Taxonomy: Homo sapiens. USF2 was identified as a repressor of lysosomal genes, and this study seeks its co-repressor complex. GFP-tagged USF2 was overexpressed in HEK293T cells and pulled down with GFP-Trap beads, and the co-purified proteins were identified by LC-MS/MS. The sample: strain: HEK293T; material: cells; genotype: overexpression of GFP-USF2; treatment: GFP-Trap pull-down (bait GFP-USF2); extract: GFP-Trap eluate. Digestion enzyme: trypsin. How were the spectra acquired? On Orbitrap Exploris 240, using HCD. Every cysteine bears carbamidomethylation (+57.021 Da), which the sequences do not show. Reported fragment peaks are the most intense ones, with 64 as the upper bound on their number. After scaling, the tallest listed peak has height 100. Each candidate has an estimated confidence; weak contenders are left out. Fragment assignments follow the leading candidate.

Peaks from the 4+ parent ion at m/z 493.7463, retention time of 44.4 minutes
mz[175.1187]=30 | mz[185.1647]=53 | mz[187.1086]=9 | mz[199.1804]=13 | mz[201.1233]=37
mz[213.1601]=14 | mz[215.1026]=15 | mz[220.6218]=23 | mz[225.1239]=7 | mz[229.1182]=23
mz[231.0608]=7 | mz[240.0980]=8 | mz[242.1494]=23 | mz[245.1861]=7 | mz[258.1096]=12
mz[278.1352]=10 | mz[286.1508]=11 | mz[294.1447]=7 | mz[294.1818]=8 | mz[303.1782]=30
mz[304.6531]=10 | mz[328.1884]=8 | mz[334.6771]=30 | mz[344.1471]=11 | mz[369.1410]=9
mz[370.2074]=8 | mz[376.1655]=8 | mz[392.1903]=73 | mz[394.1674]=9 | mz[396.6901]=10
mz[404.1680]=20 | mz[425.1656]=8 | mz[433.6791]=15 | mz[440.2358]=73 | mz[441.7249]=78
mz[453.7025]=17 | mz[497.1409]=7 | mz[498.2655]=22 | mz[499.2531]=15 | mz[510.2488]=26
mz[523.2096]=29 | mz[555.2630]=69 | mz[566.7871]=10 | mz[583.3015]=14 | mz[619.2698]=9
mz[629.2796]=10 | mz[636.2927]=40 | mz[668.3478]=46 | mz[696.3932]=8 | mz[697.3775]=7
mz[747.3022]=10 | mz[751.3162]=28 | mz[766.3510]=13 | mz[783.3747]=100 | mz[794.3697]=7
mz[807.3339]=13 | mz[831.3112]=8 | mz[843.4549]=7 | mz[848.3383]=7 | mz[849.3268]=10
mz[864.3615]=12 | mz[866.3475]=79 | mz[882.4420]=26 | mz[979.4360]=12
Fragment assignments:
- y1, 175.1187
- y2, 303.1782
- y3, 440.2358
- y3++, 220.6218
- y4, 555.2630
- y4++, 278.1352
- y5, 668.3478
- y5++, 334.6771
- y6, 783.3747
- y6++, 392.1903
- y7, 882.4420
- y7++, 441.7249
- y8++, 498.2655
- b2, 242.1494
- b3, 370.2074
- b4, 499.2531
- y2-NH3, 286.1508
- y6-NH3, 766.3510
- b2-NH3, 225.1239
- int LV-CO, 185.1647
- int VD-CO, 187.1086
- int DL-CO, 201.1233
- int LV, 213.1601
- int VD, 215.1026
- int DL, 229.1182
- int QE-H2O, 240.0980
- int QE, 258.1096
- int LVD, 328.1884
- int DLD, 344.1471
Candidates, best first:
* LQQELDDLLVDLDHQR, carrying a sodium ion in place of a proton (+21.982 Da) at an undetermined site 0.90
Measured neutral mass: 1970.956 Da